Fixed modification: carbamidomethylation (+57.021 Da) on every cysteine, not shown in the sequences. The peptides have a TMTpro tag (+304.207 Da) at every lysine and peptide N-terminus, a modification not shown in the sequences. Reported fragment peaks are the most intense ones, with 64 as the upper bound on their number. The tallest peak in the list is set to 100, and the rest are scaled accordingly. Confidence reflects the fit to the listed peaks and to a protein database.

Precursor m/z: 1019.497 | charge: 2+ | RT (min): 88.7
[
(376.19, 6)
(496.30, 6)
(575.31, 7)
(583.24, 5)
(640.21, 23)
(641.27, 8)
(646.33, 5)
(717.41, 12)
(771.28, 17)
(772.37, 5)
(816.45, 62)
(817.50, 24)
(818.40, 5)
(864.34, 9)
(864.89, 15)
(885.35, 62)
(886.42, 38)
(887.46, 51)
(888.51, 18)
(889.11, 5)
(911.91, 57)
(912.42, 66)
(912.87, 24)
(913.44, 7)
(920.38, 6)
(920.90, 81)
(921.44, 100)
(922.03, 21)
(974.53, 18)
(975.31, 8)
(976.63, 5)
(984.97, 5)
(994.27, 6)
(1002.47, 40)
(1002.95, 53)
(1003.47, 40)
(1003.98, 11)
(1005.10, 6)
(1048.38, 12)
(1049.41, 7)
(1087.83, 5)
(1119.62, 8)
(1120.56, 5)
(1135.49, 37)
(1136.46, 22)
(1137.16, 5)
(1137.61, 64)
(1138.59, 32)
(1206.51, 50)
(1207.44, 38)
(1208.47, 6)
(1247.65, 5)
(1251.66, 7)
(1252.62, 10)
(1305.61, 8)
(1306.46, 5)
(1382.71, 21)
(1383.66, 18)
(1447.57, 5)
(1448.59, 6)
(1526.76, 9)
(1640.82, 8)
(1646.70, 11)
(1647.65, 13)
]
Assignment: AAQAAVASYNM(ox)GSNSLY (very strong, 98%)
Modifications: oxidation on M11 | Bonds covered: 12 of 16 | Order not fixed by the main ion series: A2-Q3, N14-Y17
Identified fragments: {"1137.61": "b9+", "816.45": "b6+", "887.46": "b7+", "1138.59": "b9+ isotope", "817.50": "b6+ isotope", "640.21": "y6+", "888.51": "b7+ isotope", "974.53": "b8+", "717.41": "b5+", "641.27": "y6+ isotope", "1119.62": "b9-H2O+", "575.31": "b3+", "1251.66": "b10+", "496.30": "y4+", "376.19": "b1+", "583.24": "y5+", "646.33": "b4+"}

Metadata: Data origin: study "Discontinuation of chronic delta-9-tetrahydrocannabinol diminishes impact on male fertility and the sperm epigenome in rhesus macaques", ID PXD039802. The biological source of the sample is Macaca mulatta. Proteolysis was carried out with trypsin. MS/MS acquired on Orbitrap Fusion. Fragment tolerance: 0.5 m/z.